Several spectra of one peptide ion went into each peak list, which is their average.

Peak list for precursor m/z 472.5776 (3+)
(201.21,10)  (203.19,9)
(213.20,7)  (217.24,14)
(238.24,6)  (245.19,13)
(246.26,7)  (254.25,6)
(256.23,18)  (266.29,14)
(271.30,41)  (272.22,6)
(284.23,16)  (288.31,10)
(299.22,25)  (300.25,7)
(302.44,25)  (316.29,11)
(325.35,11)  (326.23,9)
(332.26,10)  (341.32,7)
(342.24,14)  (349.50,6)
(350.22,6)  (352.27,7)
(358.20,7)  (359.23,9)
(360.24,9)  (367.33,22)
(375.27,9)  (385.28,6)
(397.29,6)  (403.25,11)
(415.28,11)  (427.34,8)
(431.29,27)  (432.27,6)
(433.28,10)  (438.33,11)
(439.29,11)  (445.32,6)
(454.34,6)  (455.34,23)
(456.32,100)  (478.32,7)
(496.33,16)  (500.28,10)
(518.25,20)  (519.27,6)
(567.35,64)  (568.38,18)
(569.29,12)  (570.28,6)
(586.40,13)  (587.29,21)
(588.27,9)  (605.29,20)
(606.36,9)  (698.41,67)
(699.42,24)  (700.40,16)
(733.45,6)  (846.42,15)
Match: SPAFDSIMAETL(+6)K
Certainty: confident
Also possible: none
Theoretical neutral mass: 1414.7109 Da
Matched intensity: 41%
Bond coverage: 9 of 12
Protein match: Periplasmic oligopeptide-binding protein OppA (oppA, P23843)
Position in protein: 469-481
Taxon: Escherichia coli
Order not shown by the fragments: S1-A3, L12-K13
Assigned peaks: 698.41 [y_6]; 567.35 [y_5]; 699.42 [y_6 isotope]; 367.33 [y_3]; 587.29 [b_6-H2O]; 605.29 [b_6]; 518.25 [b_5]; 256.23 [b_3]; 568.38 [y_5 isotope]; 496.33 [y_4]; 284.23 [y_5^2]; 266.29 [y_2]; 403.25 [b_4]; 500.28 [b_5-H2O]; 606.36 [b_6 isotope]; 588.27 [b_6-H2O isotope]; 375.27 [a_4]; 478.32 [y_4-H2O]; 519.27 [b_5 isotope]; 238.24 [b_3-H2O]; 397.29 [y_7-H2O^2]; 385.28 [b_4-H2O]

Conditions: Source species: Escherichia coli. The experiment used HCD for fragmentation. The fragment scans are low resolution (about ±0.5 m/z).